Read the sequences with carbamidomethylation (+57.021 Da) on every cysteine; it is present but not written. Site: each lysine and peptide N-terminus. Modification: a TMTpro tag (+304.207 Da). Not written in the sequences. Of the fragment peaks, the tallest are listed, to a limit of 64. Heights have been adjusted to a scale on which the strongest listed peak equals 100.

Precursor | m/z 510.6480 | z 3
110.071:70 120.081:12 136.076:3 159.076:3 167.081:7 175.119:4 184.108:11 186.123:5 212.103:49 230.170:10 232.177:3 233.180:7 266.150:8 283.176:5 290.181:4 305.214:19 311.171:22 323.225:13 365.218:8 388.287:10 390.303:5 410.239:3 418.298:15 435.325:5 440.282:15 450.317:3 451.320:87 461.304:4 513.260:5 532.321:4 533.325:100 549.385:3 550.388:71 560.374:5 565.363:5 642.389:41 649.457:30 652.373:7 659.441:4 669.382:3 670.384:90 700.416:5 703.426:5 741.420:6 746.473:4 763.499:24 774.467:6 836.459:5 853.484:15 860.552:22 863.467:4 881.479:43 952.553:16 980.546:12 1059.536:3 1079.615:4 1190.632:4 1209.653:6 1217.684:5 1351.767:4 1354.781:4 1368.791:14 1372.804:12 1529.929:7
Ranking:
  LDHPNVVK	0.99
Chemical formula: C57[13C]14H118N14[15N]4O18
Calculated monoisotopic mass: 1528.9223 Da
Intensity explained: 77%
Cleavages seen: 7 of 7
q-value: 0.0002
From protein: Calcium/calmodulin-dependent protein kinase kinase 2 (Camkk2, O88831)
Species: Rattus norvegicus
Neutral mass: 1528.922 Da
Residues the ladder does not order: none
Fragment assignments: [(533.325, "b2"), (670.384, "b3"), (451.320, "y1"), (550.388, "y2"), (110.071, "imm H"), (212.103, "internal-PN"), (881.479, "b5"), (642.389, "a3"), (649.457, "y3"), (763.499, "y4"), (311.171, "internal-PNV"), (860.552, "y5"), (305.214, "cleaved tag"), (952.553, "a6"), (853.484, "a5"), (418.298, "b1"), (980.546, "b6"), (184.108, "internal-PN-CO"), (1529.929, "prec"), (652.373, "b3-H2O"), (390.303, "a1"), (1079.615, "b7"), (863.467, "b5-H2O"), (746.473, "y4-NH3"), (410.239, "internal-PNVV")]

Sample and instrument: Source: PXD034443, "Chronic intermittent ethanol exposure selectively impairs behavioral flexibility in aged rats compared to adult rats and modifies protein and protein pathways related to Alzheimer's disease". The sample originates from Rattus norvegicus. Sample details: material: hippocampus; time: aged (70 weeks old at start); tmt mix: ethanol gavage and water gavage rats; fraction: 17. Proteins were digested with trypsin. Measured on Q Exactive HF.